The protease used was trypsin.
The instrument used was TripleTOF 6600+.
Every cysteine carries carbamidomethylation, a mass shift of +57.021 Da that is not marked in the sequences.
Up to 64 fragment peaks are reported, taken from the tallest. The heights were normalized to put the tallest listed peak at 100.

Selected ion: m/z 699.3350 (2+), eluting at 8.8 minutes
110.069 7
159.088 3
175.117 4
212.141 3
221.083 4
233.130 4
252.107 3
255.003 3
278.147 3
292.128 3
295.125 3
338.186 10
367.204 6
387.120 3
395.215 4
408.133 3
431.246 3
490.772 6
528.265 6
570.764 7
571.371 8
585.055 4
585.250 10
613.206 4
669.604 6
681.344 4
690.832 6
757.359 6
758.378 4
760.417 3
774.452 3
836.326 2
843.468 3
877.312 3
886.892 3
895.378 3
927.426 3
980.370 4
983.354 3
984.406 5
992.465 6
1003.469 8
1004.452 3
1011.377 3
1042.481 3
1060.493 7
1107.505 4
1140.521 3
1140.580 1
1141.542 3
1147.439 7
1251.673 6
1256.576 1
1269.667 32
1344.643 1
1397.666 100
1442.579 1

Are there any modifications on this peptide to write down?
No, none.

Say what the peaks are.
mz,ion
175.117,y1 +R
338.186,y2 +Y
758.378,y5 +YKE
1003.469,y7 +NM
1140.521,y8 +H
570.764,y8(2+)
1060.493,b9
1042.481,b9-H2O
690.832,parent-NH3(2+)
1397.666,parent
110.069,Imm-H

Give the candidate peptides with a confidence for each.
SGIHNMYKEYR - 99%

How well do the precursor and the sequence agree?
The mass error is -0.2 ppm, as the calculated m/z is 699.3352.

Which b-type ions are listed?
b9.

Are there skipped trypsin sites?
n = 1; after K8.

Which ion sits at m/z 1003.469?
Identity of m/z 1003.469: y7 - the last 7 residues (NMYKEYR), charge 1+.